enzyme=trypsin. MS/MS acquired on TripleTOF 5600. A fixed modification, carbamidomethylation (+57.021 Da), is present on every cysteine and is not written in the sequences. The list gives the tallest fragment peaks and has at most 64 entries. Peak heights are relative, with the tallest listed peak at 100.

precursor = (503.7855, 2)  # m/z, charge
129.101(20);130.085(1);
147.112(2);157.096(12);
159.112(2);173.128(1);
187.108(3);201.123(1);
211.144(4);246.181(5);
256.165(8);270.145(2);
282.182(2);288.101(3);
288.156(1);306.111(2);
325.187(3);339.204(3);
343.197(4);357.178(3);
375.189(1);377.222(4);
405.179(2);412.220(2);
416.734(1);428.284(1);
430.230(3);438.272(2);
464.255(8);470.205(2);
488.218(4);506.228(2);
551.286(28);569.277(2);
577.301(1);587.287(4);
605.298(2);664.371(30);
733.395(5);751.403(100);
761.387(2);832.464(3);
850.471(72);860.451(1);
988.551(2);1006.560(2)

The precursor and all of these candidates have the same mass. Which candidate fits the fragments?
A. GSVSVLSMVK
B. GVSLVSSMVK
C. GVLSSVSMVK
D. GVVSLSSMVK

D
b and y ions with a match: 7 for A, 9 for B, 8 for C and 13 for D.

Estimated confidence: 0.99
Marked peaks:
751.403 → y7
850.471 → y8
664.371 → y6
551.286 → y5
129.101 → a2
157.096 → b2
256.165 → b3
464.255 → y4
733.395 → y7-H2O
246.181 → y2
343.197 → b4
377.222 → y3
187.108 → VS internal
832.464 → y8-H2O
288.101 → SSM-H2O internal
325.187 → b4-H2O
306.111 → SSM internal
147.112 → y1
438.272 → b5-H2O
405.179 → SSMV internal
761.387 → b8
159.112 → VS-CO internal
270.145 → SLS-H2O internal
1006.560 → precursor
201.123 → SL internal
375.189 → SLSS internal
416.734 → y8-H2O^2
288.156 → SLS internal
860.451 → b9
130.085 → y1-NH3
173.128 → SL-CO internal